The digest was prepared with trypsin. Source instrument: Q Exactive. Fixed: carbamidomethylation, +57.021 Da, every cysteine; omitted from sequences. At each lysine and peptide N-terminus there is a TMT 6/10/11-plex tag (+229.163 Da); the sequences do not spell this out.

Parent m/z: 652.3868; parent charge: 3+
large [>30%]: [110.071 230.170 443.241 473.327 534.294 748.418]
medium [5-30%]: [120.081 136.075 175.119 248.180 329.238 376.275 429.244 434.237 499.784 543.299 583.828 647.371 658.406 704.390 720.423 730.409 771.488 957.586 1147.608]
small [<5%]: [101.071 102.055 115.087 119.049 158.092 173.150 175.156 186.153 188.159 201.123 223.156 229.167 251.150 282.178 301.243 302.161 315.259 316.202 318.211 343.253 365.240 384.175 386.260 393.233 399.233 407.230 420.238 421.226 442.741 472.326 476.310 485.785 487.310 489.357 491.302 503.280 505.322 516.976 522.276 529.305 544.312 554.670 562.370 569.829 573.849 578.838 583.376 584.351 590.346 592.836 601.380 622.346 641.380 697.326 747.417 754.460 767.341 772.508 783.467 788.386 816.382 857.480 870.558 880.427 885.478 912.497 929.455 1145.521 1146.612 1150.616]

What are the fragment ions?
376.275 y1, 473.327 y2, 601.380 y3, 658.406 y4, 771.488 y5, 870.558 y6, 957.586 y7, 329.238 b1, 476.310 b2, 590.346 b4, 647.371 b5, 748.418 b6, 885.478 b7, 443.241 b7²⁺, 499.784 b8²⁺, 543.299 b9²⁺, 592.836 b10²⁺, 583.376 y3-H2O, 641.380 y4-NH3, 754.460 y5-NH3, 730.409 b6-H2O, 434.237 b7-H2O²⁺, 534.294 b9-H2O²⁺, 583.828 b10-H2O²⁺, 301.243 a1, 720.423 a6, 857.480 a7, 201.123 int. LS, 223.156 int. HL-CO, 251.150 int. HL, 101.071 imm(Q), 110.071 imm(H), 120.081 imm(F), 230.170 cleaved tag

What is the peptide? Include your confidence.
{"VFGGGTHLSVLGQPK": "99%"}

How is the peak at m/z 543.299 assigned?
The signal at m/z 543.299 corresponds to b9²⁺, namely the first 9 residues (VFGGGTHLS), charge 2+.

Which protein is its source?
Ig lambda variable (A0A291NHA9), residues 120 to 134; the same sequence is also encoded elsewhere (other genes: 5).